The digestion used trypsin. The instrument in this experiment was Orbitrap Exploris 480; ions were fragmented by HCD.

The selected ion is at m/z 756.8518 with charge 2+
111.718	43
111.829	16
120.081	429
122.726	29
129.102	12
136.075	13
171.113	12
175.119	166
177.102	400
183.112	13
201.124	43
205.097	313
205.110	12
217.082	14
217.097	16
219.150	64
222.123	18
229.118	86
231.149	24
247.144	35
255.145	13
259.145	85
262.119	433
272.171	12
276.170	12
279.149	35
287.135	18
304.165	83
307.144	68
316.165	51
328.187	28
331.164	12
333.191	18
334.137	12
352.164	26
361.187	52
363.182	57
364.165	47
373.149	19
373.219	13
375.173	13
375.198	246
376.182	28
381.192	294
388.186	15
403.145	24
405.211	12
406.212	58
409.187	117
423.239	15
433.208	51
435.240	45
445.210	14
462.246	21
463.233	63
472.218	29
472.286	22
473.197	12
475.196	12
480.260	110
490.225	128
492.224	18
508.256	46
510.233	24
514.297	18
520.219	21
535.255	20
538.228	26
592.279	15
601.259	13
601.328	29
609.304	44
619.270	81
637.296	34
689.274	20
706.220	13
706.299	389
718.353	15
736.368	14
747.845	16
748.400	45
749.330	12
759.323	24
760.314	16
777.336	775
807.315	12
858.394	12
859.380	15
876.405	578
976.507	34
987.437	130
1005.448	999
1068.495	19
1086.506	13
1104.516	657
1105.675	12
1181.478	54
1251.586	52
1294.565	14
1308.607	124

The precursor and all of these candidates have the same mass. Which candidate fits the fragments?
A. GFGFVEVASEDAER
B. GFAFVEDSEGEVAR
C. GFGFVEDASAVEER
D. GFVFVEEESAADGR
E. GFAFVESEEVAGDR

Choose A, GFGFVEVASEDAER. The matched b and y ions number 18 for A, 3 for B, 14 for C, 4 for D and 4 for E.

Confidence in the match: 99%
Peak assignments:
Imm-F	120.081
VA internal	171.113
y1	175.119
a2	177.102
VE-CO internal	201.124
b2	205.097
SE internal	217.082
FV-CO internal	219.150
VE internal	229.118
FV internal	247.144
b3	262.119
y2-NH3	287.135
y2	304.165
VEV internal	328.187
FGF internal	352.164
y3	375.198
a4	381.192
ASED internal	403.145
b4	409.187
GFVE internal	433.208
y4-H2O	472.218
y4-NH3	473.197
a5	480.260
y4	490.225
b5	508.256
y5-H2O	601.259
a6	609.304
y5	619.270
b6	637.296
y6-NH3	689.274
y6	706.299
b7-H2O	718.353
b7	736.368
p-H2O(2+)	747.845
y7-H2O	759.323
y7-NH3	760.314
y7	777.336
y8-H2O	858.394
y8-NH3	859.380
y8	876.405
y9-H2O	987.437
y9	1005.448
y10-H2O	1086.506
y10	1104.516
y11	1251.586
y12	1308.607